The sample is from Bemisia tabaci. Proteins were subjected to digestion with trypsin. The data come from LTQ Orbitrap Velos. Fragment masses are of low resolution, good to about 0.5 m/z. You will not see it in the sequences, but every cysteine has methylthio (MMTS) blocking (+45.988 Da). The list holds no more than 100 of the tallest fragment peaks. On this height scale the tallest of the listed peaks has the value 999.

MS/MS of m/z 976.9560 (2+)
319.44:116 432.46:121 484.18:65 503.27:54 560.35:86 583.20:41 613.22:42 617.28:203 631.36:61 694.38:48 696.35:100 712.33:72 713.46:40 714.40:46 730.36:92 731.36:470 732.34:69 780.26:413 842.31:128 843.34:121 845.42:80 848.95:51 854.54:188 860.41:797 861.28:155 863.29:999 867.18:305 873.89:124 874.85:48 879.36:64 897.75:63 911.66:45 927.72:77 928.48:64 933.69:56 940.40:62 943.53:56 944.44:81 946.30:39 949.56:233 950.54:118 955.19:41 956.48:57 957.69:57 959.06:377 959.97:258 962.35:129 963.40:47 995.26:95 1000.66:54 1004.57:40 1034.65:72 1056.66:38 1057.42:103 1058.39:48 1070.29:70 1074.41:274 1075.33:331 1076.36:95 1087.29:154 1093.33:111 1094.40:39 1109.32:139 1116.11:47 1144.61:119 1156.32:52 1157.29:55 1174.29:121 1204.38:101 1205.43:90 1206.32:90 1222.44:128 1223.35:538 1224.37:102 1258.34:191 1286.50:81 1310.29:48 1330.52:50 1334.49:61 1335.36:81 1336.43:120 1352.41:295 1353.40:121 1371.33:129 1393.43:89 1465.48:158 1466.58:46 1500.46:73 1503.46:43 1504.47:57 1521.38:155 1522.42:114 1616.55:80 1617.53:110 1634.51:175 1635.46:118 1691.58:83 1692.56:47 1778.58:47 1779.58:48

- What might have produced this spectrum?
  {"VSATELECTIENGGALGSR": "very high"}

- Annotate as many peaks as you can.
  503.27: y5; 560.35: y6 +G; 617.28: y7 +G; 731.36: y8 +N; 860.41: y9 +E; 1074.41: y11 +TI; 1223.35: y12 +C; 1352.41: y13 +E; 1465.48: y14 +L; 730.36: b7; 879.36: b8 +C; 1093.33: b10 +TI; 1222.44: b11 +E; 1336.43: b12 +N; 1393.43: b13 +G; 1521.38: b15 +GA; 1634.51: b16 +L; 1691.58: b17 +G; 1778.58: b18 +S; 842.31: y9-18; 956.48: y10-17; 1057.42: y11-17; 1206.32: y12-17; 1334.49: y13-18; 1335.36: y13-17; 583.20: b6-18; 712.33: b7-18; 962.35: b9-18; 1075.33: b10-18; 1204.38: b11-18; 1503.46: b15-18; 1504.47: b15-17; 1616.55: b16-18; 1617.53: b16-17; 713.46: b7-18 13C; 732.34: y8 13C; 963.40: b9-18 13C; 1058.39: y11-17 13C; 1076.36: b10-18 13C; 1094.40: b10 13C; 1205.43: b11-18 13C; 1224.37: y12 13C; 1353.40: y13 13C; 1466.58: y14 13C; 1522.42: b15 13C; 1635.46: b16 13C; 1692.56: b17 13C; 1779.58: b18 13C